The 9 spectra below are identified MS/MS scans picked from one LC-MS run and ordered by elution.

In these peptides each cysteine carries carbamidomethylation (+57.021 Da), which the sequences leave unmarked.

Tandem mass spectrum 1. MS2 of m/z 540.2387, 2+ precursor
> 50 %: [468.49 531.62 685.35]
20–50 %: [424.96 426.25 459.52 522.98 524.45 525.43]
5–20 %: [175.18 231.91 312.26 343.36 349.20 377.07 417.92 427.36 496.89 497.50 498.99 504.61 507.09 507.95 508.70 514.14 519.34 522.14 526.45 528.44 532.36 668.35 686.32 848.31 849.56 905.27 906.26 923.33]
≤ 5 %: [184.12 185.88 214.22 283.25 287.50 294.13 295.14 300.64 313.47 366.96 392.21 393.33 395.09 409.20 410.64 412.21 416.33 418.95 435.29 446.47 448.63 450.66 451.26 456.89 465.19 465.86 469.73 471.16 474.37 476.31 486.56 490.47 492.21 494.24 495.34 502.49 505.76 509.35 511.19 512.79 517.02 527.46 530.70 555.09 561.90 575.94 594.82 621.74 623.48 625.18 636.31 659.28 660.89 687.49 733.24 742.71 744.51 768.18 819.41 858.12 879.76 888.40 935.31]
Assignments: 175.18 [y1], 312.26 [y2], 426.25 [y3], 685.35 [y5], 848.31 [y6], 424.96 [y6++], 468.49 [y7++], 496.89 [y8++], 395.09 [b4], 555.09 [b5], 905.27 [b8], 668.35 [y5-NH3], 377.07 [b4-H2O], 636.31 [b6-H2O], 888.40 [b8-NH3], 531.62 [p-H2O++], 427.36 [y3 isotope], 686.32 [y5 isotope]
Top hit: SGSYCVNHR
Match confidence: firm
Lower-ranked matches: n/a

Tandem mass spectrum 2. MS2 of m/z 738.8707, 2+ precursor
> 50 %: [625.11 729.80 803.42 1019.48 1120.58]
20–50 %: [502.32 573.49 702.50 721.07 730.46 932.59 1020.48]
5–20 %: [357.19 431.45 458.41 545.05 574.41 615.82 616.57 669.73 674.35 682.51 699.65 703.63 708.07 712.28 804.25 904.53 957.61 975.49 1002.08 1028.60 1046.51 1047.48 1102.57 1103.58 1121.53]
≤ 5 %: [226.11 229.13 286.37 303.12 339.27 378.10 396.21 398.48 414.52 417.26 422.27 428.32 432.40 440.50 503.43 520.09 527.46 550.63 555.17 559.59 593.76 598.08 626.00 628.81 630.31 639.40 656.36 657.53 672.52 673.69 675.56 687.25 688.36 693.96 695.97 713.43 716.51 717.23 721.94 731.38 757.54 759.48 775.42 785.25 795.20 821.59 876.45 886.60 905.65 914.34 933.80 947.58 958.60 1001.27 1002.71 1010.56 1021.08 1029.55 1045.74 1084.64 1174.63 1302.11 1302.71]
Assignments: 431.45 [y3], 502.32 [y4], 573.49 [y5], 702.50 [y6], 803.42 [y7], 932.59 [y8], 1019.48 [y9], 1120.58 [y10], 625.11 [y11++], 682.51 [y12++], 229.13 [b2], 357.19 [b3], 458.41 [b4], 674.35 [b6], 775.42 [b7], 904.53 [b8], 975.49 [b9], 1046.51 [b10], 1174.63 [b11], 1302.71 [b12], 1102.57 [y10-H2O], 615.82 [y11-H2O++], 339.27 [b3-H2O], 527.46 [b5-H2O], 656.36 [b6-H2O], 757.54 [b7-H2O], 886.60 [b8-H2O], 957.61 [b9-H2O], 1028.60 [b10-H2O], 729.80 [p-H2O++], 432.40 [y3 isotope], 503.43 [y4 isotope], 574.41 [y5 isotope], 703.63 [y6 isotope], 804.25 [y7 isotope], 905.65 [b8 isotope], 1020.48 [y9 isotope], 1121.53 [y10 isotope]
Top hit: LDKTSETEAAQQR
Match confidence: firm
Lower-ranked matches: n/a

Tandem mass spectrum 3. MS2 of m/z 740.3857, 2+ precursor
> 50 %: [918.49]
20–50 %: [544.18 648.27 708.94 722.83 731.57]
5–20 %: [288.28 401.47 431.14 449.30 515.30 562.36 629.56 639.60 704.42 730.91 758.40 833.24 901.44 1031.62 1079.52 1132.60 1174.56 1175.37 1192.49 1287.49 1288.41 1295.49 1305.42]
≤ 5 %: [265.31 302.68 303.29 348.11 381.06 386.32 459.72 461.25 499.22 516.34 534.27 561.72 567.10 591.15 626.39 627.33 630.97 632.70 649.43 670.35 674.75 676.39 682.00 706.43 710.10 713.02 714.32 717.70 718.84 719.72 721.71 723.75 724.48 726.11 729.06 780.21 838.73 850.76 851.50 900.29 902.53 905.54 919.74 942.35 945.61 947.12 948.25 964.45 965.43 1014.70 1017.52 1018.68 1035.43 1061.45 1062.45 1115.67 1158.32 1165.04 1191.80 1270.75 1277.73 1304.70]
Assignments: 288.28 [y2], 401.47 [y3], 515.30 [y4], 629.56 [y5], 758.40 [y6], 918.49 [y7], 1031.62 [y8], 1132.60 [y9], 648.27 [y10++], 449.30 [b4], 562.36 [b5], 851.50 [b7], 965.43 [b8], 1079.52 [b9], 1192.49 [b10], 1305.42 [b11], 901.44 [y7-NH3], 1115.67 [y9-NH3], 639.60 [y10-H2O++], 431.14 [b4-H2O], 544.18 [b5-H2O], 704.42 [b6-H2O], 1062.45 [b9-NH3], 1174.56 [b10-H2O], 731.57 [p-H2O++], 902.53 [y7-NH3 isotope], 1175.37 [b10-H2O isotope]
Top hit: AIYTICENNIIR
Match confidence: firm
Lower-ranked matches: n/a

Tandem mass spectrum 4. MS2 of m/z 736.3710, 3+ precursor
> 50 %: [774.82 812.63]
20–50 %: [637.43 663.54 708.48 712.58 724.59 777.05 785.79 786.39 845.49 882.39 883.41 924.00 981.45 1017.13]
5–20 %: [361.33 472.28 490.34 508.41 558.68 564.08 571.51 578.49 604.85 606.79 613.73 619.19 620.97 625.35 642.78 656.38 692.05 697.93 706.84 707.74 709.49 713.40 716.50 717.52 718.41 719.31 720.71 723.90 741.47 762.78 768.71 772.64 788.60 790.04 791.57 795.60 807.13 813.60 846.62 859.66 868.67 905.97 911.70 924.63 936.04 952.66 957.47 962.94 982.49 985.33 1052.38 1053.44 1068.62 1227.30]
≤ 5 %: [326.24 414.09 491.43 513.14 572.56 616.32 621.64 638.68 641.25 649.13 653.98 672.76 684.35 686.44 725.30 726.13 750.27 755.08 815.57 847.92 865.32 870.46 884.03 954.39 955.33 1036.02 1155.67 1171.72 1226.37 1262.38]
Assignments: 361.33 [y3], 490.34 [y4], 637.43 [y5], 708.48 [y6], 795.60 [y7], 882.39 [y8], 981.45 [y9], 571.51 [b5], 1155.67 [b10], 578.49 [b10++], 663.54 [b12++], 706.84 [b13++], 786.39 [b15++], 859.66 [b16++], 924.00 [b17++], 952.66 [b18++], 1017.13 [b19++], 472.28 [y4-H2O], 697.93 [b13-H2O++], 777.05 [b15-H2O++], 572.56 [b5 isotope], 709.49 [y6 isotope], 883.41 [y8 isotope], 982.49 [y9 isotope]
Top hit: IKVTEIDCPVAVSSAFEGER
Match confidence: firm
Lower-ranked matches: n/a

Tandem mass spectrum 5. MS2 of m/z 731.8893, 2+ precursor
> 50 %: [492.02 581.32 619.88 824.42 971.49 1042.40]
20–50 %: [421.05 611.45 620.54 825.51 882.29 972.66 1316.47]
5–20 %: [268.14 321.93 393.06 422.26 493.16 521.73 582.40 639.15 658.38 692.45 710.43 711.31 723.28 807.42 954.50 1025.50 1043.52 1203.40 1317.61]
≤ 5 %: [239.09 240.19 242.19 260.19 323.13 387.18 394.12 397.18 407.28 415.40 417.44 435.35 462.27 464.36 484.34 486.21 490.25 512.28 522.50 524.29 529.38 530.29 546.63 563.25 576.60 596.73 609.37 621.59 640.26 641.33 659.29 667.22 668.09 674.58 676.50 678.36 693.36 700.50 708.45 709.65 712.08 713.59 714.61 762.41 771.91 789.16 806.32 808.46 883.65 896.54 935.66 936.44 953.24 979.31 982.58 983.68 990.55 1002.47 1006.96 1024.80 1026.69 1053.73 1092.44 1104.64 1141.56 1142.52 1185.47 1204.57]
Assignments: 260.19 [y2], 397.18 [y3], 484.34 [y4], 581.32 [y5], 710.43 [y6], 824.42 [y7], 971.49 [y8], 486.21 [y8++], 1042.40 [y9], 521.73 [y9++], 1141.56 [y10], 619.88 [y11++], 321.93 [b3], 421.05 [b4], 492.02 [b5], 639.15 [b6], 882.29 [b8], 1203.40 [b11], 1316.47 [b12], 563.25 [y5-H2O], 1025.50 [y9-NH3], 1185.47 [b11-H2O], 393.06 [a4], 493.16 [b5 isotope], 582.40 [y5 isotope], 640.26 [b6 isotope], 711.31 [y6 isotope], 825.51 [y7 isotope], 972.66 [y8 isotope], 1026.69 [y9-NH3 isotope], 1043.52 [y9 isotope], 1142.52 [y10 isotope], 1204.57 [b11 isotope], 1317.61 [b12 isotope]
Top hit: (-17.03)-QLPVAFNEPSHIK
Match confidence: firm
Lower-ranked matches: n/a

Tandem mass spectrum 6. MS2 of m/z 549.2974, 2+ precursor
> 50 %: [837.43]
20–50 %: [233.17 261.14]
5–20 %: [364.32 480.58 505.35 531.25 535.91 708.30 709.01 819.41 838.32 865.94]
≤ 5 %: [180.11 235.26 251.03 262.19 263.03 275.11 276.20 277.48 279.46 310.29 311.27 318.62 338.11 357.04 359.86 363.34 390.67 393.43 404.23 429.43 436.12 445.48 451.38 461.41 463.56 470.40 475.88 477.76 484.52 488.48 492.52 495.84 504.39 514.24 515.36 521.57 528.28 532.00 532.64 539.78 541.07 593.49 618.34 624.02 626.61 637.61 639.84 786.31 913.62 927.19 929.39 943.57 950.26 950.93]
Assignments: 393.43 [y3], 593.49 [y5], 708.30 [y6], 837.43 [y7], 475.88 [y8++], 261.14 [b2], 505.35 [b4], 618.34 [b5], 819.41 [y7-H2O], 233.17 [a2], 838.32 [y7 isotope]
Top hit: FIEDLSVFK
Match confidence: firm
Lower-ranked matches: n/a

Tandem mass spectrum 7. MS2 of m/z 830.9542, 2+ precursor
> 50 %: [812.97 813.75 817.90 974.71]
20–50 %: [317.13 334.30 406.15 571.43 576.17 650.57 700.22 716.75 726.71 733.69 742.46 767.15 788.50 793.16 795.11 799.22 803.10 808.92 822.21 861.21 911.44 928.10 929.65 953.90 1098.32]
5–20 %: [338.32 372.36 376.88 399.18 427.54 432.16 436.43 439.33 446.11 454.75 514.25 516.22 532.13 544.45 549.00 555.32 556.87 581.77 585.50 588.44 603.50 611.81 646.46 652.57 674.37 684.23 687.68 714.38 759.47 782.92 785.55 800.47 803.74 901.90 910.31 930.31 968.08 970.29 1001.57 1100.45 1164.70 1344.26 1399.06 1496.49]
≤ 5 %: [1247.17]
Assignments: 317.13 [y3], 432.16 [y4], 646.46 [y6], 733.69 [y7], 861.21 [y8], 974.71 [y9], 544.45 [y10++], 446.11 [b4], 911.44 [b8-NH3], 822.21 [p-H2O++]
Top hit: MISNQILQSTIDGLK
Match confidence: firm
Lower-ranked matches: n/a

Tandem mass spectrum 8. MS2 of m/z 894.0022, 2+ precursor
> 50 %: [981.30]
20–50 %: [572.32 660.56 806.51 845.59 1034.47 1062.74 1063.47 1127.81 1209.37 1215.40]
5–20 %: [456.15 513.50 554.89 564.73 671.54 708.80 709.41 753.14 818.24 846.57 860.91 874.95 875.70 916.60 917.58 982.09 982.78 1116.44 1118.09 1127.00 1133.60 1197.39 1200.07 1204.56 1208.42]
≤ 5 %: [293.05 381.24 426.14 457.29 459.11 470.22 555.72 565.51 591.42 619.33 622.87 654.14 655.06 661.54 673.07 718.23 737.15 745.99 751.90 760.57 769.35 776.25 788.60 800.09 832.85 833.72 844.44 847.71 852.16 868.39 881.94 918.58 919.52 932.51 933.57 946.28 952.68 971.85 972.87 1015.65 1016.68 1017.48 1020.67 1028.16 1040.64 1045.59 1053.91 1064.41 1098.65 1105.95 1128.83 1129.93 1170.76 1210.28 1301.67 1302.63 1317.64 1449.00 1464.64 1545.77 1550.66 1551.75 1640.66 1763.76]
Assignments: 572.32 [y5], 671.54 [y6], 818.24 [y7], 919.52 [y8], 1034.47 [y9], 1133.60 [y10], 1204.56 [y11], 1317.64 [y12], 1545.77 [y14], 470.22 [b4], 868.39 [b8], 1116.44 [b10], 1215.40 [b11], 1098.65 [b10-H2O], 1197.39 [b11-H2O]
Top hit: IQDLLAVDTFVPQTVK
Match confidence: firm
Lower-ranked matches: n/a

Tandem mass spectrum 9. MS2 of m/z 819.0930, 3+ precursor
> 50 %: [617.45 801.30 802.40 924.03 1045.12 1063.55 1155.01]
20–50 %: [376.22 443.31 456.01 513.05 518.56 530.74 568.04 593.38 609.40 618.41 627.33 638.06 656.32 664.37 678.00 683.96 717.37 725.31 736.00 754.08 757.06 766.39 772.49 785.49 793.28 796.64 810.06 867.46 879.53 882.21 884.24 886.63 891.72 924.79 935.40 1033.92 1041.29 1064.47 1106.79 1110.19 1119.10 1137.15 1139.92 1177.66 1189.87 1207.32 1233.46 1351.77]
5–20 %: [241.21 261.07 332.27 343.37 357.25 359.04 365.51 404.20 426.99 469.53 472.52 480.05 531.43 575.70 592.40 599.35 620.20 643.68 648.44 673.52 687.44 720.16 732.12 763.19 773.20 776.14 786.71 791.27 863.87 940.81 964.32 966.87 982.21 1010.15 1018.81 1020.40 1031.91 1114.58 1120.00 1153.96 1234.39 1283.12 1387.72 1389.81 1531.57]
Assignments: 609.40 [y5], 772.49 [y6], 1114.58 [y9], 1531.57 [y14], 766.39 [y14++], 879.53 [y16++], 785.49 [b16++], 924.03 [b18++], 1155.01 [b22++], 593.38 [b6-H2O]
Top hit: ISVTPISLIAGSSDDLNYVEYAK
Match confidence: good
Lower-ranked matches: n/a

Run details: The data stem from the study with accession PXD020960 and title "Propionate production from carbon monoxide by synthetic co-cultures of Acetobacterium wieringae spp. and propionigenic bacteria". Species in the dataset: Acetobacterium wieringae and Anaerotignum neopropionicum DSM 3847. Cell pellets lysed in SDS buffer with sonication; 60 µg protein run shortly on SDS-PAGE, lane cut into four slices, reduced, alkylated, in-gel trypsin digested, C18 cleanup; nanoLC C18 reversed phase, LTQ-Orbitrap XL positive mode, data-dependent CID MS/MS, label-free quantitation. The enzyme used for digestion was trypsin. For these spectra the fragmentation method was CID. Fragment tolerance: 0.5 m/z.